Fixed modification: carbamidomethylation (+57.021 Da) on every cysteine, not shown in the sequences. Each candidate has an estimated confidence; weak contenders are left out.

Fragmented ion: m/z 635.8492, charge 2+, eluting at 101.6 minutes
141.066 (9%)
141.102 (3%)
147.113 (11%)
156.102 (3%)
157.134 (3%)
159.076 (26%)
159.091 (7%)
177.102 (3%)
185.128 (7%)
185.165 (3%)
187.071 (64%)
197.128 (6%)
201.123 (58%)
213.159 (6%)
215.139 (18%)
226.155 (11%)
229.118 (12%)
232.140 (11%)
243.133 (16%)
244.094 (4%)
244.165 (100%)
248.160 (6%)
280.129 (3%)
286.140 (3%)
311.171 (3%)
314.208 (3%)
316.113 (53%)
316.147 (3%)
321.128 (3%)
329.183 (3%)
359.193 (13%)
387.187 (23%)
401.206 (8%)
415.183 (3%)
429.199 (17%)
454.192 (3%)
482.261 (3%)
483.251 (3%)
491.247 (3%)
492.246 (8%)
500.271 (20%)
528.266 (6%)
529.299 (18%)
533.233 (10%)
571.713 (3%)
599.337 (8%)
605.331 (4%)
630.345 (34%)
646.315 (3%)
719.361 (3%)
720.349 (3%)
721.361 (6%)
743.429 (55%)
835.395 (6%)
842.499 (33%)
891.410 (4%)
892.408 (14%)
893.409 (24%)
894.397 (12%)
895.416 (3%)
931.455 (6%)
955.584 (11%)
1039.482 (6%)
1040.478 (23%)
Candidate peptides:
1) GEELVITGIDPK - almost certain, 99%
PTMs: none | Chemical formula: C56H95N13O20 | Calculated mass: 1269.6816 Da | Error: +1.7 ppm | Bonds covered: 9 of 11 | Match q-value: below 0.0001 | Source protein: McpB (mcpB, Q6URI6) | Protein positions: 275-286 | Protein's organism: Bdellovibrio bacteriovorus | Stretches of unproven order: G1-E2, G8-I9
Matched peaks: 147.113 (y1), 159.076 (a2), 185.165 (internal LV-28), 187.071 (b2), 197.128 (internal IT-18), 201.123 (internal ID-28), 213.159 (internal LV), 215.139 (internal IT), 226.155 (y2-18), 229.118 (internal ID), 243.133 (internal EL), 244.165 (y2), 286.140 (internal GID), 314.208 (internal VIT), 316.113 (b3), 359.193 (y3), 387.187 (internal TGID), 401.206 (a4), 429.199 (b4), 500.271 (a5), 528.266 (b5), 529.299 (y5), 630.345 (y6), 743.429 (y7), 842.499 (y8), 955.584 (y9)

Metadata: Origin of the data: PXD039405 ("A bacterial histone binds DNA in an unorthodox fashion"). The sample: organism: Bdellovibrio bacteriovorus; material: cells; extract: whole cell extract; method: Q Exactive, HCD, 120 min gradient. Protease used: trypsin. The method of fragmentation was HCD.